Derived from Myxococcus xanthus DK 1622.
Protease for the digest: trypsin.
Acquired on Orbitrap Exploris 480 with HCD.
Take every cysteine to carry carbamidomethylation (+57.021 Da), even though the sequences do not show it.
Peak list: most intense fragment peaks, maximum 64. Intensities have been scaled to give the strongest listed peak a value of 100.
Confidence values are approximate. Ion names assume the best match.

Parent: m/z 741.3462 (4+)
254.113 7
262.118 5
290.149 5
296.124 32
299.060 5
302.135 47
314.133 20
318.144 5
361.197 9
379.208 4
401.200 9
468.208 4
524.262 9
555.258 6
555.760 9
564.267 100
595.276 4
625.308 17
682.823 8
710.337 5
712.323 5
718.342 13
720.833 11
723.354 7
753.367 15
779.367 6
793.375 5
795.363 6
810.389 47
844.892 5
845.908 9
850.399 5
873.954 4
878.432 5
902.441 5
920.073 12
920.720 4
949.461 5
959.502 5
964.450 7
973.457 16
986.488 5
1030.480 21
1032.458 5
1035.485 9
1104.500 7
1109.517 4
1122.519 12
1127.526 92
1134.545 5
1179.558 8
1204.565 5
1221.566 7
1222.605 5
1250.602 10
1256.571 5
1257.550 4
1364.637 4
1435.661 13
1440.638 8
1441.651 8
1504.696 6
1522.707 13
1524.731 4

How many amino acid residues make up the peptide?
The peptide has 28 residues.

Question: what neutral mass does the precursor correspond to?
2961.356 Da; that is (m/z − 1.00728) times 4.

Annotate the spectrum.
y_9++	564.267
y_9	1127.526
b_3	302.135
y_6	810.389
internal PSE-H2O	296.124
y_8	1030.480
internal PSE	314.133
y_4	625.308
y_7	973.457
y_5	753.367
b_16	1522.707
b_15++	718.342
b_15	1435.661
y_12++	720.833
b_13	1250.602
y_9-NH3++	555.760
b_4	401.200
y_2	361.197
y_3	524.262
y_12 iso1	1441.651
b_14++	682.823
y_12	1440.638
b_12	1179.558
b_16-H2O	1504.696
y_9-H2O++	555.258
y_12-NH3++	712.323
y_6-NH3	793.375
b_18-H2O++	844.892
y_10	1256.571
internal PGY	318.144
a_13	1222.605
internal PSEPG	468.208
b_14	1364.637
y_9-H2O	1109.517

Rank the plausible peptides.
#1 SDVVGEALEHAAANASPSEPGYGQTYWR (prob. 0.99)

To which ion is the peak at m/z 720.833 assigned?
The annotation at m/z 720.833 is y_12++, which stands for the last 12 residues (PSEPGYGQTYWR), charge 2+.

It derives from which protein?
Molybdopterin oxidoreductase, iron-sulfur binding subunit (MXAN_6079, Q1CZF9), residues 30 to 57.

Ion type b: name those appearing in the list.
b3, b4, b12, b13, b14, b15 and b16.

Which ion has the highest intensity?
m/z 564.267 = y_9++; the last 9 residues (PGYGQTYWR), charge 2+.